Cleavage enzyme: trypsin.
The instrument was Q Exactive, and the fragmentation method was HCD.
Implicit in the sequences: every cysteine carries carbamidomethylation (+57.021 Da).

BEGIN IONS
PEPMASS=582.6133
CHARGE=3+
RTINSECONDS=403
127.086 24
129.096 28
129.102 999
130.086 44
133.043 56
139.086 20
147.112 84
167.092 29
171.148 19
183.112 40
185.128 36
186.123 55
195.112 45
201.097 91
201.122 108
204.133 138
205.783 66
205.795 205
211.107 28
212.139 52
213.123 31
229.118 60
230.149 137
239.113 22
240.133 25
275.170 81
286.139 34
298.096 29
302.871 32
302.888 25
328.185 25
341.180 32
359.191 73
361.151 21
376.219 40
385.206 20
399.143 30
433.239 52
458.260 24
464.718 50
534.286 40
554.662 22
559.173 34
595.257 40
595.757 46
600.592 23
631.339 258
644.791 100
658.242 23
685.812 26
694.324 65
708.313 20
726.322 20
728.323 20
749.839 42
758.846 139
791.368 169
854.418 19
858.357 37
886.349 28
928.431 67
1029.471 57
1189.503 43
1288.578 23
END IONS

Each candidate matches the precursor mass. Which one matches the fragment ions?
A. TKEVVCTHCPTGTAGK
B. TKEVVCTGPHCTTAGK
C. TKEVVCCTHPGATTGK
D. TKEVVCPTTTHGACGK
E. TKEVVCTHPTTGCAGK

A

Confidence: 99%
Peak identities: 129.102 [y1-H2O]; 130.086 [y1-NH3]; 133.043 [C(cam) immonium]; 147.112 [y1]; 186.123 [y2-H2O]; 201.122 [int EV-CO]; 204.133 [y2]; 211.107 [int EV-H2O]; 212.139 [b2-H2O]; 213.123 [b2-NH3]; 229.118 [int EV]; 230.149 [b2]; 239.113 [int TH]; 275.170 [y3]; 298.096 [int HC]; 328.185 [int EVV]; 341.180 [b3-H2O]; 359.191 [b3]; 361.151 [int VCT]; 376.219 [y4]; 399.143 [int CTH]; 433.239 [y5]; 458.260 [b4]; 464.718 [y9^2+]; 534.286 [y6]; 559.173 [int CTHC]; 595.257 [y11^2+]; 595.757 [y11^2+ isotope]; 631.339 [y7]; 644.791 [y12^2+]; 685.812 [b12^2+]; 694.324 [y13^2+]; 749.839 [y14-H2O^2+]; 758.846 [y14^2+]; 791.368 [y8]; 928.431 [y9]; 1029.471 [y10]; 1189.503 [y11]; 1288.578 [y12]